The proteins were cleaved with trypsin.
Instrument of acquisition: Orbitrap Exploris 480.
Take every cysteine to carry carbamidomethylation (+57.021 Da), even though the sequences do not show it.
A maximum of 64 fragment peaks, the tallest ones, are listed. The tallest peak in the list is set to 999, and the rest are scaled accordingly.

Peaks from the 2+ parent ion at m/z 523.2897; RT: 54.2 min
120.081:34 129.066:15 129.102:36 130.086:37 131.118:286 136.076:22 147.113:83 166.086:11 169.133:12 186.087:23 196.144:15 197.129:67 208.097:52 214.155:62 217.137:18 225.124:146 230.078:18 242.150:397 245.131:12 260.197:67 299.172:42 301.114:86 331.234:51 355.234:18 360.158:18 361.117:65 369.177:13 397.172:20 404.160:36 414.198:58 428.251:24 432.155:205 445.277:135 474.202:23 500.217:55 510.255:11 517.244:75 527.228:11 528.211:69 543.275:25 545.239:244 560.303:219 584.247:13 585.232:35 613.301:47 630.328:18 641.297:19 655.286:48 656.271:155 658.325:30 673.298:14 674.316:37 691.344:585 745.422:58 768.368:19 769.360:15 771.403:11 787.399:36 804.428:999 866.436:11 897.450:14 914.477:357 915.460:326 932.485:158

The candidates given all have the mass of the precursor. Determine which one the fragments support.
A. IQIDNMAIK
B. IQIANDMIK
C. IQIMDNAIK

Answer: C (IQIMDNAIK).

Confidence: 99%
Ions assigned: y1-H2O at 129.10 | y1-NH3 at 130.09 | y1 at 147.11 | int NA at 186.09 | a2 at 214.16 | int IM-CO at 217.14 | b2-NH3 at 225.12 | int DN at 230.08 | b2 at 242.15 | int IM at 245.13 | y2 at 260.20 | int NAI at 299.17 | int DNA at 301.11 | y3 at 331.23 | b3 at 355.23 | int IMD at 360.16 | int MDN at 361.12 | int DNAI at 414.20 | y4-NH3 at 428.25 | int MDNA at 432.16 | y4 at 445.28 | int IMDN at 474.20 | y5-NH3 at 543.28 | y5 at 560.30 | y6-NH3 at 674.32 | y6 at 691.34 | b7-H2O at 768.37 | b7-NH3 at 769.36 | y7-NH3 at 787.40 | y7 at 804.43 | y8-H2O at 914.48 | y8-NH3 at 915.46 | y8 at 932.49